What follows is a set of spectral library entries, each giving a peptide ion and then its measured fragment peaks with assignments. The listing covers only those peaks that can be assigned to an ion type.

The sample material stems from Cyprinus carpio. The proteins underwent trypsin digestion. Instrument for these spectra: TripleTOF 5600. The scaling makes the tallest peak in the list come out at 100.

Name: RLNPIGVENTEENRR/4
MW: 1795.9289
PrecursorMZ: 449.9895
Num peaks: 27
129.101 4 GV-CO internal
157.099 2 GV internal
175.120 2 y1
244.092 1 EN internal
270.192 3 b2
356.239 5 a3
367.212 4 b3-NH3
384.236 96 b3
428.236 3 y3-NH3
445.262 2 y3
459.724 5 y7^2+
481.286 6 b4
557.276 2 y4-NH3
566.375 8 a5
573.778 4 y9^2+
574.302 2 y4
593.281 2 y10-H2O^2+
593.779 4 y10-NH3^2+
594.378 2 b5
651.396 6 b6
686.323 3 y5-NH3
787.375 3 y6-NH3
901.418 4 y7-NH3
1029.470 2 y8-H2O
1030.458 5 y8-NH3
1047.481 11 y8
1203.573 100 y10
Confidence in the match: 0.99

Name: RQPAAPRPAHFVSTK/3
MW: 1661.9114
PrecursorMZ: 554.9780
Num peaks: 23
120.081 30 immonium F
129.103 49 y1-H2O
147.112 42 y1
248.161 42 y2
285.133 21 HF internal
335.191 62 y3
434.261 33 y4
473.272 26 b9^2+
549.311 30 p-NH3^3+
615.344 52 b11^2+
699.389 32 b13-H2O^2+
699.877 30 b13-NH3^2+
708.393 30 b13^2+
886.482 23 y8
928.508 25 b9-NH3
1054.606 31 a10
1065.575 32 b10-NH3
1082.591 100 b10
1300.733 58 a12
1328.731 65 b12
1488.816 75 y14-H2O
1498.807 34 b14-H2O
1516.824 23 b14
Confidence in the match: 0.99

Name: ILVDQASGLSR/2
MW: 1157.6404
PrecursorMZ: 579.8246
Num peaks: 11
199.181 37 a2
227.178 31 b2
245.126 11 y2-NH3
432.260 15 y4
519.291 18 y5
590.329 13 y6
701.356 15 y7-NH3
718.389 42 y7
833.414 90 y8
915.454 7 y9-NH3
932.484 100 y9
Confidence in the match: 0.99